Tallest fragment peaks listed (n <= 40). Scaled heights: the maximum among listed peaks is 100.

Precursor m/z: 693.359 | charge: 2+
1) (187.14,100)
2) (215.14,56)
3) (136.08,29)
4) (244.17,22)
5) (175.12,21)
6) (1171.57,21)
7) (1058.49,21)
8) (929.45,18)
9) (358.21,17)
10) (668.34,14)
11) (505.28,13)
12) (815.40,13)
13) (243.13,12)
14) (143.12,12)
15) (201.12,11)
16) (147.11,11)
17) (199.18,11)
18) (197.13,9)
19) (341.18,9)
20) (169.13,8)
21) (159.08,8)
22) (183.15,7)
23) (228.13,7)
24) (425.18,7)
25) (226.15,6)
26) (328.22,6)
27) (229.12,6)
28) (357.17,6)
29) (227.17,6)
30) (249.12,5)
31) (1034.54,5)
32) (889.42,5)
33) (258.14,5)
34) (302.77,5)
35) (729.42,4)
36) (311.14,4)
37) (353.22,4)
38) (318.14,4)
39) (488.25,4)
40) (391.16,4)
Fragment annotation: 147.11 -> y1 +K, 244.17 -> y2 +P, 358.21 -> y3 +N, 505.28 -> y4 +F, 668.34 -> y5 +Y, 815.40 -> y6 +F, 929.45 -> y7 +N, 1058.49 -> y8 +E, 1171.57 -> y9 +I, 215.14 -> b2 +TL, 328.22 -> b3 +I, 226.15 -> y2-H2O, 341.18 -> y3-NH3, 488.25 -> y4-NH3, 197.13 -> b2-H2O, 187.14 -> a2, 199.18 -> int(LI-CO), 227.17 -> int(LI), 243.13 -> int(IE), 311.14 -> int(FY), 357.17 -> int(IEN), 391.16 -> int(ENF), 425.18 -> int(NFY), 136.08 -> immonium Y
Top candidate: TLIENFYFNPK
Reliability: 0.99
Elemental formula: C67H96N14O18
Calculated mass: 1384.7027 Da
Intensity explained: 78%
Cleavages seen: 9 of 10
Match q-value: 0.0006
Measured neutral mass: 1384.703 Da
Order taken from the database: T1-L2

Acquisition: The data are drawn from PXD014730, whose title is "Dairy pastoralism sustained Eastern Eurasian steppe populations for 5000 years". Sample conditions: organism: Homo sapiens (ancient); material: dental calculus; extract: demineralized, SP3 protein extraction. Digestion: trypsin. MS instrument: Q Exactive.